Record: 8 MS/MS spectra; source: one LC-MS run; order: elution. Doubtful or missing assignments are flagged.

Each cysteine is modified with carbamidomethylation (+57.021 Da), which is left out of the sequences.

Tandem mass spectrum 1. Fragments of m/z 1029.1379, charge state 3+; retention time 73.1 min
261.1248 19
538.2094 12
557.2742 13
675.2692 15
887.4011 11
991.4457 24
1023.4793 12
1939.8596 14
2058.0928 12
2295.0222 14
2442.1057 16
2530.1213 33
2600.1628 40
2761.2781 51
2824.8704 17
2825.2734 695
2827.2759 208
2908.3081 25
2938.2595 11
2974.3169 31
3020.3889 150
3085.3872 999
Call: IM[Oxidation]PQASFDQLHM[Oxidation]VSETVHDVLHACCK - probable
Cleavages seen: 8 of 25
Labelled peaks:
261.1248 19 b2
538.2094 12 y4
557.2742 13 b5
675.2692 15 y5
887.4011 11 none
991.4457 24 y25 3+
1023.4793 12 none
1939.8596 14 none
2058.0928 12 none
2295.0222 14 y19
2442.1057 16 y20
2530.1213 33 none
2600.1628 40 y22
2761.2781 51 y24-CH4SO
2824.8704 17 none
2825.2734 695 y24
2827.2759 208 none
2908.3081 25 y25-CH4SO
2938.2595 11 none
2974.3169 31 none
3020.3889 150 none
3085.3872 999 prec

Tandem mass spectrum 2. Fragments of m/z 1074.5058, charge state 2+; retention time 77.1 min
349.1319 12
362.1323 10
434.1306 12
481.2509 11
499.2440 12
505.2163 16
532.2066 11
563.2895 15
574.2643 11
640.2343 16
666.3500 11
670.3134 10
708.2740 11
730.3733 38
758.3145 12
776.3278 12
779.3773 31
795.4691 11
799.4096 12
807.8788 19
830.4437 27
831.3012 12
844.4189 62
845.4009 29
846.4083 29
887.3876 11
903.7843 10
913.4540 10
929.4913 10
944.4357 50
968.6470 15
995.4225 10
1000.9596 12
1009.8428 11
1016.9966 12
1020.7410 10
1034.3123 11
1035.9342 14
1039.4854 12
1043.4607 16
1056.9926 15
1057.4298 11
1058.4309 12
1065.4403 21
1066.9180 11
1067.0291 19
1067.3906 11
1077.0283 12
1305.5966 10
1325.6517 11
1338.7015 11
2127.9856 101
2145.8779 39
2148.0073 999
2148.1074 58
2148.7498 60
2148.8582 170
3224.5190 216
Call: FLASDGPGVCWLDPEQTAGK - probable
Cleavages seen: 7 of 19
Labelled peaks:
349.1319 12 none
362.1323 10 none
434.1306 12 none
481.2509 11 none
499.2440 12 none
505.2163 16 none
532.2066 11 none
563.2895 15 none
574.2643 11 none
640.2343 16 none
666.3500 11 none
670.3134 10 b7-H2O
708.2740 11 none
730.3733 38 y7
758.3145 12 none
776.3278 12 none
779.3773 31 y14 2+
795.4691 11 none
799.4096 12 none
807.8788 19 y15 2+
830.4437 27 none
831.3012 12 none
844.4189 62 b9
845.4009 29 y8
846.4083 29 y8 isotope
887.3876 11 none
903.7843 10 none
913.4540 10 none
929.4913 10 none
944.4357 50 y18 2+
968.6470 15 none
995.4225 10 none
1000.9596 12 y19 2+
1009.8428 11 none
1016.9966 12 none
1020.7410 10 none
1034.3123 11 none
1035.9342 14 none
1039.4854 12 none
1043.4607 16 none
1056.9926 15 none
1057.4298 11 none
1058.4309 12 none
1065.4403 21 none
1066.9180 11 none
1067.0291 19 none
1067.3906 11 none
1077.0283 12 none
1305.5966 10 none
1325.6517 11 none
1338.7015 11 none
2127.9856 101 none
2145.8779 39 none
2148.0073 999 prec
2148.1074 58 none
2148.7498 60 none
2148.8582 170 none
3224.5190 216 none

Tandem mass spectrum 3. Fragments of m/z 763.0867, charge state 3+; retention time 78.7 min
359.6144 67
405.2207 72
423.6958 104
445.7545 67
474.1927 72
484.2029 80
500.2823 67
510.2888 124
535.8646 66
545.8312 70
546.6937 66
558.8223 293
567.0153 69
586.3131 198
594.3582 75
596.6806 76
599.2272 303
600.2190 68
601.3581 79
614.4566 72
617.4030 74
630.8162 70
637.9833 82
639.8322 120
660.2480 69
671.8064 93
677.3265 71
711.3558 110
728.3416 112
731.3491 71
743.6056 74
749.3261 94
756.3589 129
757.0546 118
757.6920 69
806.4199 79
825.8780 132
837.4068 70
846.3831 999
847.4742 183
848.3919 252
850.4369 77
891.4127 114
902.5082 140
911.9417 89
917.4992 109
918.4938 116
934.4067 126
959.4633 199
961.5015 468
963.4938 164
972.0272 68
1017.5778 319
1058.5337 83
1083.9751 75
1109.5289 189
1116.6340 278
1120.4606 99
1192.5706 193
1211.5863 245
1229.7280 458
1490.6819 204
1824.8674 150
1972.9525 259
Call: TIGPLHEGIVVLVIPQEEDTK - probable
Cleavages seen: 7 of 20
Labelled peaks:
359.6144 67 none
405.2207 72 internal-GPLH
423.6958 104 y7 2+
445.7545 67 none
474.1927 72 none
484.2029 80 internal-PQEE
500.2823 67 b10-H2O 2+
510.2888 124 none
535.8646 66 none
545.8312 70 none
546.6937 66 none
558.8223 293 b11 2+
567.0153 69 none
586.3131 198 y10 2+
594.3582 75 none
596.6806 76 none
599.2272 303 internal-PQEED
600.2190 68 none
601.3581 79 none
614.4566 72 none
617.4030 74 none
630.8162 70 none
637.9833 82 none
639.8322 120 none
660.2480 69 none
671.8064 93 none
677.3265 71 none
711.3558 110 none
728.3416 112 none
731.3491 71 none
743.6056 74 none
749.3261 94 y6
756.3589 129 none
757.0546 118 none
757.6920 69 none
806.4199 79 none
825.8780 132 none
837.4068 70 none
846.3831 999 y7
847.4742 183 none
848.3919 252 none
850.4369 77 none
891.4127 114 none
902.5082 140 none
911.9417 89 none
917.4992 109 none
918.4938 116 b9
934.4067 126 none
959.4633 199 y8
961.5015 468 none
963.4938 164 none
972.0272 68 none
1017.5778 319 b10
1058.5337 83 y9
1083.9751 75 none
1109.5289 189 none
1116.6340 278 b11
1120.4606 99 none
1192.5706 193 none
1211.5863 245 none
1229.7280 458 b12
1490.6819 204 none
1824.8674 150 none
1972.9525 259 none

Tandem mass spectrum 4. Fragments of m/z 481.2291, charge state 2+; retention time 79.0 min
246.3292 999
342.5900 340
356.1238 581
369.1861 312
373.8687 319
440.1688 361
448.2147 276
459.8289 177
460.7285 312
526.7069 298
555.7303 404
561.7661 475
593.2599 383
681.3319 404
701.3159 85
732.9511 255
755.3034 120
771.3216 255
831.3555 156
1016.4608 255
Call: not identified

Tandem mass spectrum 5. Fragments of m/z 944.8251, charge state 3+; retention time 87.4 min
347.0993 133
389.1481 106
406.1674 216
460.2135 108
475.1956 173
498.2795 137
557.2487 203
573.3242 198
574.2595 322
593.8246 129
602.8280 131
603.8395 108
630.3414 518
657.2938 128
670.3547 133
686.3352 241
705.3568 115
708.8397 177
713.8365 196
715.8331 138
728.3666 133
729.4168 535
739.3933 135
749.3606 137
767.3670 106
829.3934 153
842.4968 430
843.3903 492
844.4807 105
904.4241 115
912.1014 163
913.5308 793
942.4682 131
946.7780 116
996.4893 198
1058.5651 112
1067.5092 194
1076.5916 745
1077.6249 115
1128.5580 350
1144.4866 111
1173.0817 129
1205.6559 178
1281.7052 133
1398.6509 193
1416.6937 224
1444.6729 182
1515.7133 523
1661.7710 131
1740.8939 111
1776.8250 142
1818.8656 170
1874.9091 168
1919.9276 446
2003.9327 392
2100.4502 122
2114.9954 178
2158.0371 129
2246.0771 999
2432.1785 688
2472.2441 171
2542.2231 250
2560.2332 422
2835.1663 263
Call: MEKPLACGEEVSIAIQYAIVGETVPK - probable
Cleavages seen: 11 of 25
Labelled peaks:
347.0993 133 internal-CGE
389.1481 106 none
406.1674 216 none
460.2135 108 none
475.1956 173 none
498.2795 137 none
557.2487 203 none
573.3242 198 y5
574.2595 322 none
593.8246 129 y11-H2O 2+
602.8280 131 y11 2+
603.8395 108 none
630.3414 518 y6
657.2938 128 b12-H2O 2+
670.3547 133 b6
686.3352 241 none
705.3568 115 none
708.8397 177 none
713.8365 196 b13-H2O 2+
715.8331 138 none
728.3666 133 none
729.4168 535 y7
739.3933 135 none
749.3606 137 b14-H2O 2+
767.3670 106 none
829.3934 153 none
842.4968 430 y8
843.3903 492 none
844.4807 105 y16 2+
904.4241 115 none
912.1014 163 none
913.5308 793 y9
942.4682 131 none
946.7780 116 none
996.4893 198 none
1058.5651 112 none
1067.5092 194 none
1076.5916 745 y10
1077.6249 115 none
1128.5580 350 none
1144.4866 111 none
1173.0817 129 none
1205.6559 178 none
1281.7052 133 none
1398.6509 193 none
1416.6937 224 none
1444.6729 182 b13
1515.7133 523 b14
1661.7710 131 none
1740.8939 111 none
1776.8250 142 none
1818.8656 170 none
1874.9091 168 none
1919.9276 446 b17
2003.9327 392 none
2100.4502 122 none
2114.9954 178 none
2158.0371 129 none
2246.0771 999 none
2432.1785 688 none
2472.2441 171 none
2542.2231 250 none
2560.2332 422 none
2835.1663 263 none

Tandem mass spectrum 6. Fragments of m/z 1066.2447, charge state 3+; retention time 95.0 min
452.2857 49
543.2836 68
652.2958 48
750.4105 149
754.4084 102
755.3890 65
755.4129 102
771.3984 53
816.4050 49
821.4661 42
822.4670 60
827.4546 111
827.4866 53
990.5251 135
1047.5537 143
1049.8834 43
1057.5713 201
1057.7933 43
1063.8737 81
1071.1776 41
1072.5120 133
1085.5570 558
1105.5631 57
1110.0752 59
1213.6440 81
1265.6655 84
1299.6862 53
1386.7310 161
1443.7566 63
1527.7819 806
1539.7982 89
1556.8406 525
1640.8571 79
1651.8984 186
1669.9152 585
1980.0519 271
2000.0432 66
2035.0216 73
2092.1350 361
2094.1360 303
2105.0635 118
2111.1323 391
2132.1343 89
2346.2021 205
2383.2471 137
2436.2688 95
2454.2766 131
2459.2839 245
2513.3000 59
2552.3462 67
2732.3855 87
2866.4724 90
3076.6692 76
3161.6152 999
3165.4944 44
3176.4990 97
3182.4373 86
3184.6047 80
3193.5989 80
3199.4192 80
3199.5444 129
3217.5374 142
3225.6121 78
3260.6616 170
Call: STHPPQGTVTVLPALGLPMTLPSFPEQPVGK - probable
Cleavages seen: 8 of 30
Labelled peaks:
452.2857 49 internal-PALGL
543.2836 68 y10 2+
652.2958 48 none
750.4105 149 b15 2+
754.4084 102 y7
755.3890 65 y14-H2O 2+
755.4129 102 none
771.3984 53 none
816.4050 49 none
821.4661 42 none
822.4670 60 none
827.4546 111 none
827.4866 53 none
990.5251 135 none
1047.5537 143 b21-H2O 2+
1049.8834 43 none
1057.5713 201 none
1057.7933 43 none
1063.8737 81 none
1071.1776 41 none
1072.5120 133 none
1085.5570 558 y10
1105.5631 57 b11
1110.0752 59 none
1213.6440 81 b24-NH3 2+
1265.6655 84 none
1299.6862 53 y12
1386.7310 161 b14
1443.7566 63 none
1527.7819 806 y14
1539.7982 89 b16-NH3
1556.8406 525 b16
1640.8571 79 y15
1651.8984 186 b17-H2O
1669.9152 585 b17
1980.0519 271 none
2000.0432 66 none
2035.0216 73 none
2092.1350 361 y20
2094.1360 303 b21-H2O
2105.0635 118 none
2111.1323 391 none
2132.1343 89 none
2346.2021 205 none
2383.2471 137 none
2436.2688 95 none
2454.2766 131 none
2459.2839 245 none
2513.3000 59 none
2552.3462 67 none
2732.3855 87 none
2866.4724 90 none
3076.6692 76 none
3161.6152 999 none
3165.4944 44 none
3176.4990 97 none
3182.4373 86 none
3184.6047 80 none
3193.5989 80 none
3199.4192 80 none
3199.5444 129 none
3217.5374 142 none
3225.6121 78 none
3260.6616 170 none

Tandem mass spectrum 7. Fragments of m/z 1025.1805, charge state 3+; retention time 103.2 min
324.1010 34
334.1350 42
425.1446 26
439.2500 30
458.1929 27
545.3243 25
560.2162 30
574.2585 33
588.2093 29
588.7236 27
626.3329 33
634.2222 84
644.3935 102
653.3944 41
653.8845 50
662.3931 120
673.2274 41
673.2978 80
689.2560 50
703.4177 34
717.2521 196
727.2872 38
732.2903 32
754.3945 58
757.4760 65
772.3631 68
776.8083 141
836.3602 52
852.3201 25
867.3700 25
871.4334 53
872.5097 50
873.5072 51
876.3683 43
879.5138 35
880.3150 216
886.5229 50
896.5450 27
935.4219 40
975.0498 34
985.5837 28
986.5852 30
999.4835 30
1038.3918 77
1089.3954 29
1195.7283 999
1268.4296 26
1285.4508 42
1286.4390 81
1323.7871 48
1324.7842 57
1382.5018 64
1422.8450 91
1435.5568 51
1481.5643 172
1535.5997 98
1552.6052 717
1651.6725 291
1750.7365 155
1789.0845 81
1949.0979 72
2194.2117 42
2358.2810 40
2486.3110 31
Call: YCTYEYGTSCPVAVVQPLLDLVIDGLK - secure
Cleavages seen: 19 of 26
Labelled peaks:
324.1010 34 b2
334.1350 42 none
425.1446 26 b3
439.2500 30 internal-PLLD
458.1929 27 none
545.3243 25 y5
560.2162 30 a4
574.2585 33 none
588.2093 29 b4
588.7236 27 none
626.3329 33 none
634.2222 84 none
644.3935 102 y6
653.3944 41 y12-H2O 2+
653.8845 50 y12-NH3 2+
662.3931 120 y12 2+
673.2274 41 none
673.2978 80 none
689.2560 50 a5
703.4177 34 y13-NH3 2+
717.2521 196 b5
727.2872 38 none
732.2903 32 none
754.3945 58 none
757.4760 65 y7
772.3631 68 none
776.8083 141 none
836.3602 52 none
852.3201 25 a6
867.3700 25 none
871.4334 53 none
872.5097 50 y8
873.5072 51 y8 isotope
876.3683 43 none
879.5138 35 none
880.3150 216 b6
886.5229 50 y17-NH3 2+
896.5450 27 none
935.4219 40 none
975.0498 34 y18 2+
985.5837 28 y9
986.5852 30 y9 isotope
999.4835 30 none
1038.3918 77 b8
1089.3954 29 none
1195.7283 999 y11
1268.4296 26 none
1285.4508 42 b10
1286.4390 81 none
1323.7871 48 y12
1324.7842 57 y12 isotope
1382.5018 64 b11
1422.8450 91 y13
1435.5568 51 none
1481.5643 172 b12
1535.5997 98 none
1552.6052 717 b13
1651.6725 291 b14
1750.7365 155 b15
1789.0845 81 y17
1949.0979 72 y18
2194.2117 42 y21
2358.2810 40 none
2486.3110 31 y23

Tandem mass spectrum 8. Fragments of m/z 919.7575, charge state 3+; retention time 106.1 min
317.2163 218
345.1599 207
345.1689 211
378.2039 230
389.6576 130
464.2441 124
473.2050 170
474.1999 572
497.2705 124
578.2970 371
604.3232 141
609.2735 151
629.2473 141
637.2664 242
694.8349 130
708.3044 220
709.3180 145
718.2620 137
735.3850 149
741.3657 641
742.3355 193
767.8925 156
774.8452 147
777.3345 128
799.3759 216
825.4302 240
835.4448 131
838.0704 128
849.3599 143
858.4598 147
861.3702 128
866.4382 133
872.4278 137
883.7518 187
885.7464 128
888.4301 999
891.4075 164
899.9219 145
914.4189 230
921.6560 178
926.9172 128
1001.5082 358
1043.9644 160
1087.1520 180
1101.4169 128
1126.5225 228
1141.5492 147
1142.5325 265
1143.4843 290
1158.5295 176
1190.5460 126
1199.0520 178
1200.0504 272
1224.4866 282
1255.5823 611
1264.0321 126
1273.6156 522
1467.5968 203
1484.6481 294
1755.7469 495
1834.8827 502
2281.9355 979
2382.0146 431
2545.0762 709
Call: ACIEYASENADFIGNTLFYNM[Oxidation]IGK - probable
Cleavages seen: 11 of 23
Labelled peaks:
317.2163 218 y3
345.1599 207 b3
345.1689 211 none
378.2039 230 none
389.6576 130 none
464.2441 124 none
473.2050 170 none
474.1999 572 b4
497.2705 124 none
578.2970 371 y5
604.3232 141 none
609.2735 151 a5
629.2473 141 none
637.2664 242 b5
694.8349 130 none
708.3044 220 b6
709.3180 145 none
718.2620 137 none
735.3850 149 none
741.3657 641 y6
742.3355 193 none
767.8925 156 none
774.8452 147 none
777.3345 128 b7-H2O
799.3759 216 none
825.4302 240 none
835.4448 131 none
838.0704 128 none
849.3599 143 none
858.4598 147 none
861.3702 128 none
866.4382 133 none
872.4278 137 none
883.7518 187 none
885.7464 128 none
888.4301 999 y7
891.4075 164 none
899.9219 145 none
914.4189 230 none
921.6560 178 none
926.9172 128 none
1001.5082 358 y8
1043.9644 160 none
1087.1520 180 none
1101.4169 128 none
1126.5225 228 none
1141.5492 147 none
1142.5325 265 y20 2+
1143.4843 290 none
1158.5295 176 none
1190.5460 126 none
1199.0520 178 none
1200.0504 272 none
1224.4866 282 b11
1255.5823 611 none
1264.0321 126 none
1273.6156 522 y11
1467.5968 203 b13-NH3
1484.6481 294 b13
1755.7469 495 none
1834.8827 502 none
2281.9355 979 none
2382.0146 431 none
2545.0762 709 none

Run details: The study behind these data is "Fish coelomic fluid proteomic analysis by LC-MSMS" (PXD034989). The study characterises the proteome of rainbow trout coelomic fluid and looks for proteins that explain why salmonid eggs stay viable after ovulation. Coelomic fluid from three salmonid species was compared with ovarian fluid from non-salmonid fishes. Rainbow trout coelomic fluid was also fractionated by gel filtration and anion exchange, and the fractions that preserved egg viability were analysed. Protein cleavage by trypsin. The measurements were made on timsTOF Pro.